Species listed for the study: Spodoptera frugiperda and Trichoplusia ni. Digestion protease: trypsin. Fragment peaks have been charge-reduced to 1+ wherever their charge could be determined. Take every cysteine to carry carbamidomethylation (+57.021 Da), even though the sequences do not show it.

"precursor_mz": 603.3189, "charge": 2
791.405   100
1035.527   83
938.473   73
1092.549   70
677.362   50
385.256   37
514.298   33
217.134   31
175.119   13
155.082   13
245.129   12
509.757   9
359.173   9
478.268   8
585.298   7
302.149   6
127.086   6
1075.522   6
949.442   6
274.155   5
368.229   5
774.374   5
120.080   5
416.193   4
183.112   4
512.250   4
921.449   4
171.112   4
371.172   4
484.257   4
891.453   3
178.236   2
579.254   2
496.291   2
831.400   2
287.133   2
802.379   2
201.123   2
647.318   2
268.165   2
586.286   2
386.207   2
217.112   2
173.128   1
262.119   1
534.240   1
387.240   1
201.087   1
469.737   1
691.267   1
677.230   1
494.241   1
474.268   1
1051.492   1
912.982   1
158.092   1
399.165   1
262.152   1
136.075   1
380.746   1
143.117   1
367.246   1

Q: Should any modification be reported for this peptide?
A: None to report.

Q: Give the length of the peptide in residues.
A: 10 amino acid residues.

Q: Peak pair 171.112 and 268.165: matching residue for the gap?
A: Gap: 97.053 | Match: proline (P) | Residue mass: 97.053

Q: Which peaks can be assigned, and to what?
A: y1 at 175.119, y3 at 385.256, y4 at 514.298, y5 at 677.362, y6 at 791.405, y7 at 938.473, y7++ at 469.737, y8 at 1035.527, y9 at 1092.549, b2 at 171.112, b3 at 268.165, y1-NH3 at 158.092, y3-H2O at 367.246, y3-NH3 at 368.229, y4-H2O at 496.291, y6-NH3 at 774.374, y7-NH3 at 921.449, y8-NH3++ at 509.757, y9-NH3 at 1075.522, b5-NH3 at 512.250, a2 at 143.117, GP-CO internal at 127.086, GP internal at 155.082, PF-CO internal at 217.134, PF internal at 245.129, FN internal at 262.119, GPF internal at 302.149, PFN internal at 359.173, GPFN internal at 416.193, imm. F at 120.080, imm. Y at 136.075

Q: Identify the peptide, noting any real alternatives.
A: IGPFNYEPLR [confident]

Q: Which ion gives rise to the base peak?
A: The annotation at m/z 791.405 is y6, which stands for the last 6 residues (NYEPLR), charge 1+.